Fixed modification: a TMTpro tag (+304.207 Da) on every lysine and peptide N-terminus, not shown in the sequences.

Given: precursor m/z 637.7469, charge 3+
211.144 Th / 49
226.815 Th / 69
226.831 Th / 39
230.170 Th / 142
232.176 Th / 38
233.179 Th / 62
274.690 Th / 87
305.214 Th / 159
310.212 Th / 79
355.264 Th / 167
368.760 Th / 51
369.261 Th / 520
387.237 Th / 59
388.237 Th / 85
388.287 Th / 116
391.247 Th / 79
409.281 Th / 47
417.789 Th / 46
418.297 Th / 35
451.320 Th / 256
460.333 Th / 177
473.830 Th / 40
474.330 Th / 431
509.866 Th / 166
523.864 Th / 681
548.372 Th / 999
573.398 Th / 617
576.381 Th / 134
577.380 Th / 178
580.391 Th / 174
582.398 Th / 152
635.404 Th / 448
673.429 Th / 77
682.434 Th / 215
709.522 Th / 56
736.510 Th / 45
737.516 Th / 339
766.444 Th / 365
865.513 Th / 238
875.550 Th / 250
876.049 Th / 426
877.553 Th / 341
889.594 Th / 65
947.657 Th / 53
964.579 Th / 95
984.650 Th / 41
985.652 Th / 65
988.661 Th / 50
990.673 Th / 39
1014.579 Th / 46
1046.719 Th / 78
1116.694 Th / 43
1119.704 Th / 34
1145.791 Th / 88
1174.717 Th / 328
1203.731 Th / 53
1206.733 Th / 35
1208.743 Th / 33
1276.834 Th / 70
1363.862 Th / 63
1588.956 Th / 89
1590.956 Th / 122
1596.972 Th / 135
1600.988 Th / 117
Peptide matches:
1. KPLVVMSPK (confidence 0.99)
Modified residues: only the fixed ones
Formula: C70[13C]21H158N14[15N]6O20S
Mass error: -1.0 ppm
Bonds covered: 8 of 8
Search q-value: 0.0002
Source protein: oxoglutarate dehydrogenase (succinyl-transferring) (sucA, Q6MJP2)
Organism: Bdellovibrio bacteriovorus
Neutral mass: 1910.219 Da
Order not fixed by the main ion series: none
Interpreted peaks: 211.144 internal PL, 274.690 y2^2, 305.214 whole tag, 310.212 internal PLV, 369.261 b1^2, 409.281 internal PLVV, 417.789 b2^2, 451.320 y1, 474.330 b3^2, 523.864 b4^2, 548.372 y2, 573.398 b5^2, 635.404 y3, 673.429 b7-H2O^2, 682.434 b7^2, 709.522 a1, 737.516 b1, 766.444 y4, 865.513 y5, 947.657 b3, 964.579 y6, 1046.719 b4, 1145.791 b5, 1174.717 y8, 1276.834 b6, 1363.862 b7

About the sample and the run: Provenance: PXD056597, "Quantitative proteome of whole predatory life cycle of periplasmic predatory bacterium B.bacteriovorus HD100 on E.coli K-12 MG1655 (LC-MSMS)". The biological material was derived from Bdellovibrio bacteriovorus HD100. Protease for the digest: trypsin. Run on Orbitrap Fusion Lumos.